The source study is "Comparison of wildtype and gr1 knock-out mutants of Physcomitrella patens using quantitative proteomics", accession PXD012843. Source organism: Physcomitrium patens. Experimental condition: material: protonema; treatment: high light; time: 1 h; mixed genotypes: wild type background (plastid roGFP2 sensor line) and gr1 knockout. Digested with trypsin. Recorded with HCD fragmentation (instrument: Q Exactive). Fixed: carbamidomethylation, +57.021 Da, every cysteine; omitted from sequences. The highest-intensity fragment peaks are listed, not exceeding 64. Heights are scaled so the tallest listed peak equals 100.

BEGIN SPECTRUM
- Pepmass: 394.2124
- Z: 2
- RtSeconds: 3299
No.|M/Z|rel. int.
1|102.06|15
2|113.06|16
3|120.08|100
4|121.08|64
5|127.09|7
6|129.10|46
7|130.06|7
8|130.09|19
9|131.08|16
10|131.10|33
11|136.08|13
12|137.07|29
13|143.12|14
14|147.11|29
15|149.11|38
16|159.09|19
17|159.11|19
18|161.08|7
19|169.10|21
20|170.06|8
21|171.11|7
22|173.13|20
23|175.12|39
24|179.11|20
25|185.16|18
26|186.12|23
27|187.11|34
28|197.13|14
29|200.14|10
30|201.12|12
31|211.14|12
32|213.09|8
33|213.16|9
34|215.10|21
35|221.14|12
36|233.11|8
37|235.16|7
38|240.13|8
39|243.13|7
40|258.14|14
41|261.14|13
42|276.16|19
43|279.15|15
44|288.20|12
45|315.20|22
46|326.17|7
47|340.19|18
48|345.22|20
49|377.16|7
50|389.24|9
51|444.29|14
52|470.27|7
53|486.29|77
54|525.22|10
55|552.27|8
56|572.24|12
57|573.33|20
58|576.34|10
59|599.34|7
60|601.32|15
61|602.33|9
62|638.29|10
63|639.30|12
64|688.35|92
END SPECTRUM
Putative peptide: VSDPLEK
Reliability: 99%
PTMs: none | Molecular formula: C34H58N8O13 | Monoisotopic mass: 786.4123 Da | Share of listed intensity explained: 34% | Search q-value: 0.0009 | Species: Physcomitrium patens | Residues whose order the peaks leave open: none
Assigned peaks: 688.35 (y6), 486.29 (y4), 129.10 (y1-18), 187.11 (b2), 147.11 (y1), 169.10 (b2-18), 159.11 (a2), 130.09 (y1-17), 276.16 (y2), 340.19 (int(PLE)), 601.32 (y5), 102.06 (Imm-E), 258.14 (y2-18), 389.24 (y3), 326.17 (int(DPL))